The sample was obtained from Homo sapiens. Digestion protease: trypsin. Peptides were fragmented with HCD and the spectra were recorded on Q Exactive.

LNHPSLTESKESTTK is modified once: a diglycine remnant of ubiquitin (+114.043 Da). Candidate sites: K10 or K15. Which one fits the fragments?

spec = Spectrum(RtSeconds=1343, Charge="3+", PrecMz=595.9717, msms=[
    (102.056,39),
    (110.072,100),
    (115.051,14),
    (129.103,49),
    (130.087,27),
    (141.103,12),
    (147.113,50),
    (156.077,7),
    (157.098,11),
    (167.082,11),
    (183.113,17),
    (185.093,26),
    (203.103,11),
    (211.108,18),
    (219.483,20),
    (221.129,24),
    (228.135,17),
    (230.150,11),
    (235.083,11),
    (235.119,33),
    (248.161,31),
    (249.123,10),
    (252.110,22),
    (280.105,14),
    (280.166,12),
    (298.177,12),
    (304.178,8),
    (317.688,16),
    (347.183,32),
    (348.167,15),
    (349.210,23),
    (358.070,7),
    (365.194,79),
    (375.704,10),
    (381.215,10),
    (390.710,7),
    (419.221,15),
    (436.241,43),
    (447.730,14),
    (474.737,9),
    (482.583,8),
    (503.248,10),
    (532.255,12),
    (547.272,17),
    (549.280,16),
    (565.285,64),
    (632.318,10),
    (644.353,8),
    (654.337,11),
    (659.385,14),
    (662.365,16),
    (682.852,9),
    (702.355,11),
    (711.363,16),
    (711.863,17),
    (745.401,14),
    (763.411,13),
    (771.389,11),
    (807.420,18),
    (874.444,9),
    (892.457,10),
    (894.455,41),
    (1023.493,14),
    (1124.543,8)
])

LNHPSLTESK[GG]ESTTK, with K10 as the site. Checked against y1 at 147.113, y4 at 436.241 and y5 at 565.285: K10 fits, no fit for K15.

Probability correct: 0.99
Annotated peaks: 102.056 (imm. E), 110.072 (imm. H), 129.103 (y1-18), 130.087 (y1-17), 147.113 (y1), 157.098 (internal PS-28), 167.082 (internal PS-18), 185.093 (internal PS), 203.103 (internal TT), 211.108 (b2-17), 228.135 (b2), 230.150 (y2-18), 235.119 (internal HP), 248.161 (y2), 252.110 (internal NH), 280.166 (internal PSL-18), 298.177 (internal PSL), 347.183 (b3-18), 348.167 (b3-17), 349.210 (y3), 365.194 (b3), 436.241 (y4), 447.730 (y7^2), 503.248 (y8-18^2), 532.255 (b5-17), 547.272 (y5-18), 549.280 (b5), 565.285 (y5), 644.353 (b6-18), 662.365 (b6), 702.355 (y12-18^2), 711.363 (y12^2), 711.863 (y12^2 iso1), 745.401 (b7-18), 763.411 (b7), 807.420 (y6), 874.444 (b8-18), 892.457 (b8), 894.455 (y7), 1023.493 (y8), 1124.543 (y9)